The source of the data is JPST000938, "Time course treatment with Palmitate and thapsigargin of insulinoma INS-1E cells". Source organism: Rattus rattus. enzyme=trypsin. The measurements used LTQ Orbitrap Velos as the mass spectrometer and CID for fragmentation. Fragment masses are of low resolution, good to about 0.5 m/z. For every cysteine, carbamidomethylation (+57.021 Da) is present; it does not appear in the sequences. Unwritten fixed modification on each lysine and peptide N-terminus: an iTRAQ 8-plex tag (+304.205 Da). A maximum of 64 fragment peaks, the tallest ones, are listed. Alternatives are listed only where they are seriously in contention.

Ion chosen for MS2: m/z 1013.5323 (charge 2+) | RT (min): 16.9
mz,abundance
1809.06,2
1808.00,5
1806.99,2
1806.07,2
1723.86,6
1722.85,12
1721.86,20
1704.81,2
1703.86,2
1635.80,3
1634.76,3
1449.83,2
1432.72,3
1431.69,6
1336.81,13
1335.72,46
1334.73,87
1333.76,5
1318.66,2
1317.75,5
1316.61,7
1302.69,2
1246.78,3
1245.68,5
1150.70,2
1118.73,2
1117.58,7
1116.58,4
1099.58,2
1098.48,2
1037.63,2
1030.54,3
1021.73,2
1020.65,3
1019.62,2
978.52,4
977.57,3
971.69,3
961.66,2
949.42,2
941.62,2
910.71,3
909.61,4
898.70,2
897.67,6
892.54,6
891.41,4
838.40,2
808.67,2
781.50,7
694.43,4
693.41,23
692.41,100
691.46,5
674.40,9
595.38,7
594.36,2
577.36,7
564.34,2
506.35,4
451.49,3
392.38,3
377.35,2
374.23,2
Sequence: SGGADPSLQQGEGSK 0.99
PTMs: only the fixed ones
Calculated mass: 2025.0588 Da
Mass error: -4.3 ppm
Bond coverage: 11 of 14
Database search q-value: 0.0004
Precursor neutral mass: 2025.050 Da
Stretches of unproven order: P6-S7, G13-S14
Ions assigned:
- 392.38: b1
- 451.49: y1
- 506.35: b3
- 595.38: y3
- 674.40: b5-H2O
- 692.41: b5
- 693.41: b5 13C
- 781.50: y5
- 892.54: y6-NH3
- 909.61: y6
- 910.71: y6 13C
- 971.69: b8-H2O
- 1019.62: y7-H2O
- 1020.65: y7-NH3
- 1021.73: y7-NH3 13C
- 1037.63: y7
- 1117.58: b9
- 1118.73: b9 13C
- 1150.70: y8
- 1245.68: b10
- 1246.78: b10 13C
- 1302.69: b11
- 1334.73: y10
- 1335.72: y10 13C
- 1431.69: b12
- 1449.83: y11
- 1634.76: y14
- 1635.80: y14 13C